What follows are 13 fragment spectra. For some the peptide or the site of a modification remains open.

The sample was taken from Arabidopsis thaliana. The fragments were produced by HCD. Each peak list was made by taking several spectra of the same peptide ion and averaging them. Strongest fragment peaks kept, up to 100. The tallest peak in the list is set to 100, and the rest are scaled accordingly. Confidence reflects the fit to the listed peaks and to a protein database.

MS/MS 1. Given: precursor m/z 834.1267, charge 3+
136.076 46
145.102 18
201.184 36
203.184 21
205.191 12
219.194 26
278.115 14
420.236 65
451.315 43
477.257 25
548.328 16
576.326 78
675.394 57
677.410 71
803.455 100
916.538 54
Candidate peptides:
  [+304.2054]-N[+0.9840]GVVQLIYNNQFQPEK[+304.2054] | 0.99
Annotated peaks: 451.315 is y1 +K[+304.2054], 677.410 is y3 +PE, 420.236 is b1 +[+304.2054]-N[+0.9840], 477.257 is b2 +G, 576.326 is b3 +V, 675.394 is b4 +V, 803.455 is b5 +Q, 916.538 is b6 +L, 548.328 is a3, 278.115 is int YN, 136.076 is Y immonium

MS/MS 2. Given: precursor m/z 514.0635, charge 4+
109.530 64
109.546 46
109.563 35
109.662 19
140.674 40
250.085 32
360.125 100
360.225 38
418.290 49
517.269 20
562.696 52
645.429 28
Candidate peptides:
  [+304.2054]-LVAGLPEGGVLLLENVR | 0.60
Annotated peaks: 517.269 is y4, 418.290 is b1 +[+304.2054]-L, 645.429 is b4 +VAG

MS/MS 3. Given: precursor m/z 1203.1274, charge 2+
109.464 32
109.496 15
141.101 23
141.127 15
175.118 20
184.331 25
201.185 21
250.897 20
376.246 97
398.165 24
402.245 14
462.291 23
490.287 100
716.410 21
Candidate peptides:
  [+304.2054]-ANPNADASAQQAFVTNVINR | 0.90
Annotated peaks: 175.118 is y1 +R, 402.245 is y3 +IN, 716.410 is y6 +TNV, 376.246 is b1 +[+304.2054]-A, 490.287 is b2 +N, 462.291 is a2, 398.165 is int PNAD

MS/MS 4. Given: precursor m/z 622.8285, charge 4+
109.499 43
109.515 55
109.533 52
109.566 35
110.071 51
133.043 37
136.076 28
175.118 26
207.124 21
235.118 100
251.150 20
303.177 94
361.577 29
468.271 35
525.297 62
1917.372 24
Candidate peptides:
  [+304.2054]-YGLLC[+57.0215]GSDGLPHLIVNGDQR | 0.60
Annotated peaks: 175.118 is y1 +R, 303.177 is y2 +Q, 468.271 is b1 +[+304.2054]-Y, 525.297 is b2 +G, 207.124 is int PH-CO, 235.118 is int PH, 251.150 is int HL, 110.071 is H immonium, 133.043 is C(cam) immonium, 136.076 is Y immonium

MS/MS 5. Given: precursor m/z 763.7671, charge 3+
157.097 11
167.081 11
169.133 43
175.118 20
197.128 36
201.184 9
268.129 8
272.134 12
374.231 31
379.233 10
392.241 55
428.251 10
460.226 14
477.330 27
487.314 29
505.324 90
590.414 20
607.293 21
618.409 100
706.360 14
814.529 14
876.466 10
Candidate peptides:
  [+304.2054]-SLIPVVTNPSTGLVFGNNR | 0.99
Annotated peaks: 175.118 is y1 +R, 460.226 is y4 +GNN, 607.293 is y5 +F, 706.360 is y6 +V, 876.466 is y8 +GL, 392.241 is b1 +[+304.2054]-S, 505.324 is b2 +L, 618.409 is b3 +I, 814.529 is b5 +PV, 272.134 is y2-NH3, 487.314 is b2-H2O, 477.330 is a2, 590.414 is a3, 169.133 is int PV-CO, 197.128 is int PV

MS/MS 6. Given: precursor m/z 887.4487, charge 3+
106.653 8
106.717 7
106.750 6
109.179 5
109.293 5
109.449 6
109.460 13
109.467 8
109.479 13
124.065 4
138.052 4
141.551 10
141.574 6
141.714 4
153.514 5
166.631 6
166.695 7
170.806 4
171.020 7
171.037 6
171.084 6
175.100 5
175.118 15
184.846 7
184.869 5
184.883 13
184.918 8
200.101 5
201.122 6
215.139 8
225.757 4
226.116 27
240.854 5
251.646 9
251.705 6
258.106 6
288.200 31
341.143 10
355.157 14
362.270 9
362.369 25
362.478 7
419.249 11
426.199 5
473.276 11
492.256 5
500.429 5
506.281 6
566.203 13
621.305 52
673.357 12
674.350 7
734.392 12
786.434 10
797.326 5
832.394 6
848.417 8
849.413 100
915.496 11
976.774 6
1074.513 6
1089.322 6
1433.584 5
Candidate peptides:
  [+304.2054]-NSDIDPQEAQ[+0.9840]QTLEIAEANLR | 0.50
  [+304.2054]-NSDIDPQEAQQ[+0.9840]TLEIAEANLR | 0.35
  [+304.2054]-NSDIDPQ[+0.9840]EAQQTLEIAEANLR | 0.10
Annotated peaks, assuming the first: 175.118 is y1 +R, 288.200 is y2 +L, 473.276 is y4 +AN, 673.357 is y6 +AE, 786.434 is y7 +I, 915.496 is y8 +E, 419.249 is b1 +[+304.2054]-N, 506.281 is b2 +S, 621.305 is b3 +D, 734.392 is b4 +I, 849.413 is b5 +D, 1074.513 is b7 +PQ, 832.394 is b5-NH3, 215.139 is int TL, 226.116 is int PQ, 258.106 is int QE, 341.143 is int DPQ, 355.157 is int PQE, 426.199 is int PQEA, 674.350 is y6 iso1

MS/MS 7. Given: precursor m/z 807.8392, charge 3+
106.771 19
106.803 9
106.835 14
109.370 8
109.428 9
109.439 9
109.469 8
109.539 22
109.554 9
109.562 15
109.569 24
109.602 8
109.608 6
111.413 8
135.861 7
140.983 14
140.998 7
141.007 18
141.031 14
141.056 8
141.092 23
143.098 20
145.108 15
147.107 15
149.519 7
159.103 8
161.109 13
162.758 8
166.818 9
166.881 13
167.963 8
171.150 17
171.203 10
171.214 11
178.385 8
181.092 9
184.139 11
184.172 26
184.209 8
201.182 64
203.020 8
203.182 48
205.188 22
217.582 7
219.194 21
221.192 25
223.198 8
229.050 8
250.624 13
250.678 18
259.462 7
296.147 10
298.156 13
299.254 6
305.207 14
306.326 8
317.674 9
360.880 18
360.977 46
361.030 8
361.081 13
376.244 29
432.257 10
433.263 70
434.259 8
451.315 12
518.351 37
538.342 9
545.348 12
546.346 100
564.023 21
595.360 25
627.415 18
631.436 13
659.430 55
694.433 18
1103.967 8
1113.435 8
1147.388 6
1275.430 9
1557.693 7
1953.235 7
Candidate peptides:
  [+304.2054]-AGLIPPK[+304.2054]PM[+15.9949]VVVGSK[+304.2054] | 0.99
Annotated peaks: 451.315 is y1 +K[+304.2054], 538.342 is y2 +S, 595.360 is y3 +G, 694.433 is y4 +V, 376.244 is b1 +[+304.2054]-A, 433.263 is b2 +G, 546.346 is b3 +L, 659.430 is b4 +I, 518.351 is a3, 631.436 is a4, 305.207 is whole tag

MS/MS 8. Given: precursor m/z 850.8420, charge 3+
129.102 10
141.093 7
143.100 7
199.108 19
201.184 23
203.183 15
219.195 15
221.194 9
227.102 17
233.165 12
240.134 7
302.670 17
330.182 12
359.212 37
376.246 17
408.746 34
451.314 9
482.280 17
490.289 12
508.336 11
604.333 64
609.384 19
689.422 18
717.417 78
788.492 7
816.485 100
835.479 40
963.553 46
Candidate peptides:
  [+304.2054]-ANNLVFLSGVLGLIPETGK[+304.2054] | 0.99
Annotated peaks: 451.314 is y1 +K[+304.2054], 508.336 is y2 +G, 609.384 is y3 +T, 835.479 is y5 +PE, 376.246 is b1 +[+304.2054]-A, 490.289 is b2 +N, 604.333 is b3 +N, 717.417 is b4 +L, 816.485 is b5 +V, 963.553 is b6 +F, 689.422 is a4, 788.492 is a5, 199.108 is int PE-CO, 227.102 is int PE

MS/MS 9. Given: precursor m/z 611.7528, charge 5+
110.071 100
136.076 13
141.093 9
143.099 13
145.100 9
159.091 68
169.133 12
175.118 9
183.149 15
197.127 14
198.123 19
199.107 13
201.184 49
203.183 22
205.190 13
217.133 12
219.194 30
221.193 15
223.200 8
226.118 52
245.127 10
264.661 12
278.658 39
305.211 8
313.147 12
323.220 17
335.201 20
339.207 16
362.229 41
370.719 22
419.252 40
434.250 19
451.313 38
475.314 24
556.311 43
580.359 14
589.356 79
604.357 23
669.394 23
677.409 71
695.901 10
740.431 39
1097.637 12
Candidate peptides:
  [+304.2054]-NHLAPFLPSHPVIPTGGIPQPEK[+304.2054] | 0.90
Annotated peaks: 451.313 is y1 +K[+304.2054], 580.359 is y2 +E, 677.409 is y3 +P, 339.207 is y3²⁺, 419.252 is b1 +[+304.2054]-N, 556.311 is b2 +H, 278.658 is b2²⁺, 669.394 is b3 +L, 335.201 is b3²⁺, 740.431 is b4 +A, 370.719 is b4²⁺, 1097.637 is b7 +PFL, 169.133 is int PV-CO, 197.127 is int PV, 198.123 is int PQ-CO, 199.107 is int PT, 217.133 is int PF-CO, 226.118 is int PQ, 245.127 is int PF, 313.147 is int PTGG, 110.071 is H immonium, 305.211 is whole tag

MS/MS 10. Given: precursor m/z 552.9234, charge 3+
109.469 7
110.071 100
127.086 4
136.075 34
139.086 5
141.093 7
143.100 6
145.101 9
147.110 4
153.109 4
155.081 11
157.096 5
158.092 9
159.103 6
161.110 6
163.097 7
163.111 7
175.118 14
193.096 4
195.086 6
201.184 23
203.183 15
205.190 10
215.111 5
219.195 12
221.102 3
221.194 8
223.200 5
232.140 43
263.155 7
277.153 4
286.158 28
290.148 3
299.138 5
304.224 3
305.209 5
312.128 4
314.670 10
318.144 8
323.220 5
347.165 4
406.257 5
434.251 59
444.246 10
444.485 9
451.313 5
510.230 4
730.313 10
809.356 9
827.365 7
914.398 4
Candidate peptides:
  [+304.2054]-EHGN[+0.9840]SPGYYDGR | 0.99
Annotated peaks: 175.118 is y1 +R, 232.140 is y2 +G, 347.165 is y3 +D, 510.230 is y4 +Y, 730.313 is y6 +GY, 827.365 is y7 +P, 914.398 is y8 +S, 434.251 is b1 +[+304.2054]-E, 286.158 is b2²⁺ +H, 314.670 is b3²⁺ +G, 158.092 is y1-NH3, 215.111 is y2-NH3, 809.356 is y7-H2O, 277.153 is b2-H2O²⁺, 406.257 is a1, 127.086 is int PG-CO, 155.081 is int PG, 195.086 is int HG, 318.144 is int PGY, 110.071 is H immonium, 136.075 is Y immonium, 305.209 is whole tag

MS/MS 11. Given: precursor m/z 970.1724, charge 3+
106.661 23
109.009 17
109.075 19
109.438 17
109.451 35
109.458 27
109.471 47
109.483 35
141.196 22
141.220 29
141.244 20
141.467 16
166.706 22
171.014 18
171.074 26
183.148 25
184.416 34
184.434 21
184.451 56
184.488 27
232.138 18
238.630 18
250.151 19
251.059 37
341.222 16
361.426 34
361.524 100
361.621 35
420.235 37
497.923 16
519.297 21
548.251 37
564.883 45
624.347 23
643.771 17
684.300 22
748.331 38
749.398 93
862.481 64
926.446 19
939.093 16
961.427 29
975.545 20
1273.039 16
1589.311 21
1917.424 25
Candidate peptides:
  [+304.2054]-DVTELIGNTPLVYLN[+0.9840]NVAEGC[+57.0215]VGR | 0.70
  [+304.2054]-DVTELIGN[+0.9840]TPLVYLNNVAEGC[+57.0215]VGR | 0.15
Annotated peaks, assuming the first: 232.138 is y2 +GR, 548.251 is y5 +GC[+57.0215]V, 748.331 is y7 +AE, 961.427 is y9 +NV, 420.235 is b1 +[+304.2054]-D, 519.297 is b2 +V, 749.398 is b4 +TE, 862.481 is b5 +L, 975.545 is b6 +I

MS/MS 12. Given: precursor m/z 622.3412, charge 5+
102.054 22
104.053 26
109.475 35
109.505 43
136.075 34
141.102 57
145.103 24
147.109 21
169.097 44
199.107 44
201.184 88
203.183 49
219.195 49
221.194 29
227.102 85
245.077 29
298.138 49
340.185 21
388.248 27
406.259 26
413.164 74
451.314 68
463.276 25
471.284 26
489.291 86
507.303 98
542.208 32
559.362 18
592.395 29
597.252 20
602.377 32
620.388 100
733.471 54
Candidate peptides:
  [+304.2054]-TTILPAEDEMPEIMDSFK[+304.2054]K[+304.2054] | 0.90
Annotated peaks: 451.314 is y1 +K[+304.2054], 559.362 is y4²⁺ +SFK[+304.2054], 406.259 is b1 +[+304.2054]-T, 507.303 is b2 +T, 620.388 is b3 +I, 733.471 is b4 +L, 489.291 is b2-H2O, 602.377 is b3-H2O, 592.395 is a3, 298.138 is int PAE, 340.185 is int PEI, 413.164 is int PAED, 542.208 is int PAEDE, 102.054 is E immonium, 104.053 is M immonium

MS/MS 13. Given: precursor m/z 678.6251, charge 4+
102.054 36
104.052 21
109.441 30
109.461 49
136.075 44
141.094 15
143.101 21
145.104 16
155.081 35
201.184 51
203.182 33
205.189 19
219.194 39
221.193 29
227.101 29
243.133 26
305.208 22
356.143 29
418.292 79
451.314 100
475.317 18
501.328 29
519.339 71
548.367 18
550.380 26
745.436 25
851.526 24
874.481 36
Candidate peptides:
  [+304.2054]-LTPEEMTELEAIAQPGFVK[+304.2054] | 0.90
Annotated peaks: 451.314 is y1 +K[+304.2054], 550.380 is y2 +V, 851.526 is y5 +PGF, 418.292 is b1 +[+304.2054]-L, 519.339 is b2 +T, 745.436 is b4 +PE, 874.481 is b5 +E, 501.328 is b2-H2O, 155.081 is int PG, 227.101 is int PE, 243.133 is int EL, 356.143 is int PEE, 102.054 is E immonium, 104.052 is M immonium, 305.208 is whole tag